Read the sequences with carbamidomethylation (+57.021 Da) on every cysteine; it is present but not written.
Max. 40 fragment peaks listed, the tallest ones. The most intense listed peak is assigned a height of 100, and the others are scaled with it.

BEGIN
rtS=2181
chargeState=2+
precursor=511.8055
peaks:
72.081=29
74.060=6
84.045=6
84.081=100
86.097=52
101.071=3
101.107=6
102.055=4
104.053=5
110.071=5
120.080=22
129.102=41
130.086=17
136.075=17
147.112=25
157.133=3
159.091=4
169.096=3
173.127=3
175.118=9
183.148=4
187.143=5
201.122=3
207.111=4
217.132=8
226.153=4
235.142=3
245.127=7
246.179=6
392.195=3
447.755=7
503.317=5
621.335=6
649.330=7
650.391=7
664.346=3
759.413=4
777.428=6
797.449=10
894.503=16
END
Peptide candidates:
1. KPFFSGLVK (confidence 99%)
Modifications: none
Chemical formula: C51H79N11O11
Calculated monoisotopic mass: 1021.5961 Da
Matched intensity: 81%
Bond coverage: 7 of 8
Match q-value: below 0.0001
Taxon: Phaeodactylum tricornutum
Peak labels: y1 +K at 147.11 | y2 +V at 246.18 | y5 +SGL at 503.32 | y6 +F at 650.39 | y7 +F at 797.45 | y8 +P at 894.50 | y8^2 at 447.76 | b2 +KP at 226.15 | b6 at 664.35 | b7 +L at 777.43 | y1-18 at 129.10 | y1-17 at 130.09 | b7-18 at 759.41 | a1 at 101.11 | internal-PF-28 at 217.13 | internal-PF at 245.13 | internal-PFF at 392.20 | internal-PFFSGL at 649.33 | imm(V) at 72.08 | imm(K-17) at 84.08 | imm(L/I) at 86.10 | imm(F) at 120.08

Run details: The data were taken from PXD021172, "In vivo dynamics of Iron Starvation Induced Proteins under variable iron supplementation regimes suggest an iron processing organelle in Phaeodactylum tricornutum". Origin (species): Phaeodactylum tricornutum. The sample: material: cells. Protein cleavage by trypsin. Acquired on Q Exactive Plus.